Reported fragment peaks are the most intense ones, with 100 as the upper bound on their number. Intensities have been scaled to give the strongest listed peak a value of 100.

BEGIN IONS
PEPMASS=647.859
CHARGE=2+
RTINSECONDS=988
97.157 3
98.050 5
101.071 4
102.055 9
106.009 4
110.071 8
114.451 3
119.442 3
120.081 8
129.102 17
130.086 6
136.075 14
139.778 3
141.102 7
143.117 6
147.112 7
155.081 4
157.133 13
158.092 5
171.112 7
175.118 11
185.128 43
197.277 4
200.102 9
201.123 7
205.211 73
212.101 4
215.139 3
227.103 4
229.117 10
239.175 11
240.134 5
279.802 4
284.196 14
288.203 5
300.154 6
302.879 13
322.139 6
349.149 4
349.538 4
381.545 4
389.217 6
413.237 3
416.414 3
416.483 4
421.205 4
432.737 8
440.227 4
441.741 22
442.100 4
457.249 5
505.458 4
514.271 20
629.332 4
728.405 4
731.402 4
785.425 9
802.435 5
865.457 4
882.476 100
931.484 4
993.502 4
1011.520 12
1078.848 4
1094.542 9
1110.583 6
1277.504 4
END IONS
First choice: IAVQ(+0.98)PGTLGPQGR
P(correct): 99%
Modified residues: deamidation on Q4
Calculated monoisotopic mass: 1293.7041 Da
Intensity explained: 53%
Cleavages seen: 8 of 12
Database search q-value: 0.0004
Taxon: Mus musculus
Observed mass: 1293.703 Da
Order taken from the database: I1-A2, T7-L8, P10-G12
Fragment assignments: {"175.12": "y1", "457.25": "y4", "514.27": "y5", "728.41": "y7", "785.43": "y8", "882.48": "y9", "441.74": "y9++", "1011.52": "y10", "1110.58": "y11", "185.13": "b2", "284.20": "b3", "413.24": "b4", "158.09": "y1-NH3", "440.23": "y4-NH3", "865.46": "y9-NH3", "432.74": "y9-H2O++", "993.50": "y10-H2O", "157.13": "a2", "143.12": "int. AV-CO", "155.08": "int. PG", "171.11": "int. AV", "201.12": "int. VQ(+0.98)-CO", "215.14": "int. TL", "227.10": "int. Q(+0.98)P", "229.12": "int. VQ(+0.98)", "300.15": "int. AVQ(+0.98)", "101.07": "imm. Q"}

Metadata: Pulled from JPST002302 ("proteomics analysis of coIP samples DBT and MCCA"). Sample source (organism): Mus musculus. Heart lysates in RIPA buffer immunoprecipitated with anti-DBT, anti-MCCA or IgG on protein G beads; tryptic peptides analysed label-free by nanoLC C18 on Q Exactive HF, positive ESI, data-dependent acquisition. Recorded for this sample: genotype: wild type; treatment: anti-MCCA antibody pull-down. The peptides result from digestion with trypsin. Ion dissociation was performed by HCD.